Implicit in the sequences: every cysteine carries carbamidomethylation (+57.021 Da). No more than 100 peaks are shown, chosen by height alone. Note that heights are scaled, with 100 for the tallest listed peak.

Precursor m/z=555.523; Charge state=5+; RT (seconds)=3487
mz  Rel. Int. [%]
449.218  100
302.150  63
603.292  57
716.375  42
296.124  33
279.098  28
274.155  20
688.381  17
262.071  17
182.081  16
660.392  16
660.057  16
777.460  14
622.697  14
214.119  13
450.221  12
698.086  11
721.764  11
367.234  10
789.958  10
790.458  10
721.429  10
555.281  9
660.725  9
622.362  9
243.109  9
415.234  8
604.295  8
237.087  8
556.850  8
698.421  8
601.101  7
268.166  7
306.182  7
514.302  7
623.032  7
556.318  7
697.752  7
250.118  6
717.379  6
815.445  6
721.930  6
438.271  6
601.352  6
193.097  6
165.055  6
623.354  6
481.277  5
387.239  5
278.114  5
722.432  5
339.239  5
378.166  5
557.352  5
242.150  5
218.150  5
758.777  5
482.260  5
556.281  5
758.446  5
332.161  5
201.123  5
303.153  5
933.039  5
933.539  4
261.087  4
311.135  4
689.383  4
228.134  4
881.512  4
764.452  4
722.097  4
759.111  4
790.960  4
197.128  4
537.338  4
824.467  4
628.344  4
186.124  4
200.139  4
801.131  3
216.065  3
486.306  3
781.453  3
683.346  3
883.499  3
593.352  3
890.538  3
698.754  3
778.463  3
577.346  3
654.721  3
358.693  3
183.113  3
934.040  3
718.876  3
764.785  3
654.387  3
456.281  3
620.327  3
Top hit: GGQLQQALLSAKHTLDWQRVLVLAK
Match confidence: fairly confident
Molecular formula: C125H209N37O34 | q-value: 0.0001
Fragment assignments: 200.14 -> y2-H2O, 201.12 -> y2-NH3, 218.15 -> y2, 243.11 -> b3, 593.35 -> y15+++, 622.36 -> y16+++, 622.70 -> y16+++ isotope, 623.03 -> y16+++ 2nd isotope, 660.06 -> y17+++, 660.39 -> y17+++ isotope, 660.73 -> y17+++ 2nd isotope, 683.35 -> b7, 697.75 -> y18+++, 698.09 -> y18+++ isotope, 698.42 -> y18+++ 2nd isotope, 698.75 -> y18+++ 3rd isotope, 721.43 -> y12++, 721.93 -> y12++ isotope, 722.43 -> y12++ 2nd isotope, 781.45 -> y13-NH3++, 789.96 -> y13++, 790.46 -> y13++ isotope, 790.96 -> y13++ 2nd isotope, 933.04 -> y16++, 933.54 -> y16++ isotope, 934.04 -> y16++ 2nd isotope

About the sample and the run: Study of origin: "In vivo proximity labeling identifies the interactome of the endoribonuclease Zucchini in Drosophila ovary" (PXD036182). The sample was prepared from Drosophila melanogaster. Sample conditions: material: ovary; genotype: transgenic Zucchini-TurboID; treatment: bait: Zucchini-TurboID; extract: streptavidin-enriched biotinylated peptides. Protease for the digest: trypsin. How were the spectra acquired? On Orbitrap Eclipse, using HCD.